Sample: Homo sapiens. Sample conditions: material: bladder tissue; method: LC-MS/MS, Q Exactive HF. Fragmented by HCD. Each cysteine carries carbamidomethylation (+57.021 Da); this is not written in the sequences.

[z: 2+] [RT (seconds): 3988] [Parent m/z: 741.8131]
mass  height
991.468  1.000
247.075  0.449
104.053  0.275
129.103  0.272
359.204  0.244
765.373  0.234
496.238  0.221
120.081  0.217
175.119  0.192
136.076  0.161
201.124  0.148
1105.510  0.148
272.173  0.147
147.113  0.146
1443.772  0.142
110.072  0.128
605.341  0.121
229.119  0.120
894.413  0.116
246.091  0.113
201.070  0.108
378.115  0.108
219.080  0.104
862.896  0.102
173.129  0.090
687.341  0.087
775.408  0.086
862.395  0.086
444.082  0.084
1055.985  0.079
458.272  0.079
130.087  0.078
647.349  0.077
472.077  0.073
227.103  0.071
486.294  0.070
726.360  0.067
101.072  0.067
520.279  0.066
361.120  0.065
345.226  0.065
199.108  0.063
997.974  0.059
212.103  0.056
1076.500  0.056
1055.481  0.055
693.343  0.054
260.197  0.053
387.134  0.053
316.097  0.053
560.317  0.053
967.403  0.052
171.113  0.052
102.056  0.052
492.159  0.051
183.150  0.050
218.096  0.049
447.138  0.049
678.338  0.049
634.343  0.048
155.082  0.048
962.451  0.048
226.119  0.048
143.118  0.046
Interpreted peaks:
175.12: y(1) +R
272.17: y(2) +P
359.20: y(3) +S
458.27: y(4) +V
605.34: y(5) +F
765.37: y(6) +C
894.41: y(7) +E
991.47: y(8) +P
496.24: y(8)++
1105.51: y(9) +N
247.08: b(2) +MD
378.12: b(3) +M
492.16: b(4) +N
219.08: a(2)
199.11: int PE-CO
212.10: int NP
218.10: int MN-CO
227.10: int PE
246.09: int MN
361.12: int DMN
387.13: int PEC
102.06: imm E
104.05: imm M
120.08: imm F
Likeliest peptide: MDMNPECFVSPR
Match confidence: 99%
Elemental formula: C61H95N17O20S3 | Calculated monoisotopic mass: 1481.6101 Da | Precursor mass error: +1.0 ppm | Bonds covered: 10 of 11 | From protein: Fermitin family homolog 1 (FERMT1, Q9BQL6) | Protein positions: 511-522 | Taxon: Homo sapiens | Neutral mass: 1481.612 Da | Order not shown by the fragments: M1-D2